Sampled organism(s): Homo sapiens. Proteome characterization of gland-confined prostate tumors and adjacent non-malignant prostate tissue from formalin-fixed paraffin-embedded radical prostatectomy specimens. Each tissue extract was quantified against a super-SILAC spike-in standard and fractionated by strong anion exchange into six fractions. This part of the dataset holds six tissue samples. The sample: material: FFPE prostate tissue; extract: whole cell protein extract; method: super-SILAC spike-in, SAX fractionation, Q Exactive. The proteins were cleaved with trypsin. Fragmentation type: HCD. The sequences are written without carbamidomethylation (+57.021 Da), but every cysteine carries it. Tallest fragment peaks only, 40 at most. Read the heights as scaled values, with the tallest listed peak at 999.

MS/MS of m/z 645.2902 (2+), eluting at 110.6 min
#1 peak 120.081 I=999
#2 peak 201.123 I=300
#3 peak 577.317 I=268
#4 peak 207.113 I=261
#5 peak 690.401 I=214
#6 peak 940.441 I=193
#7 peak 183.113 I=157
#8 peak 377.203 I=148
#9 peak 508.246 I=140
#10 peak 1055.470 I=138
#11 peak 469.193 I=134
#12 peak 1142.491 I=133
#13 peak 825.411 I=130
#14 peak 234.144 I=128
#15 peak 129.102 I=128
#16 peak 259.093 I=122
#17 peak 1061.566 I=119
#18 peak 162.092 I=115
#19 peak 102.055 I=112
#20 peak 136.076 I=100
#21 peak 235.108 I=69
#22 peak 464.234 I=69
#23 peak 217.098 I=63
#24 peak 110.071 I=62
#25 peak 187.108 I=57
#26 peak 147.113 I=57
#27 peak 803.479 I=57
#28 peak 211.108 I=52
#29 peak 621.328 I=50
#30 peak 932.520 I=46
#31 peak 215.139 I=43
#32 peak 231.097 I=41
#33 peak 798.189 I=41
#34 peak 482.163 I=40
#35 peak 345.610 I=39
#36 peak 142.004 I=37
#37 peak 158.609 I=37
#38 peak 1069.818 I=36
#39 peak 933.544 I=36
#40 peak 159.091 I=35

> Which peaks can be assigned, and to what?
m/z 147.113: y1+ +K
m/z 377.203: y3+ +TE
m/z 508.246: y4+ +M
m/z 621.328: y5+ +L
m/z 825.411: y7+ +GF
m/z 940.441: y8+ +N[+0.9840]
m/z 1055.470: y9+ +D
m/z 1142.491: y10+ +S
m/z 235.108: b2+ +FS
m/z 129.102: y1-H2O+
m/z 217.098: b2-H2O+
m/z 207.113: a2+
m/z 231.097: internal-TE
m/z 102.055: imm. E
m/z 120.081: imm. F

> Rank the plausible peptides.
FSDN[+0.9840]GFLMTEK (secure, 99%)

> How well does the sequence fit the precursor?
The calculated m/z equals 645.2896; accordingly, the error equals +1.0 ppm.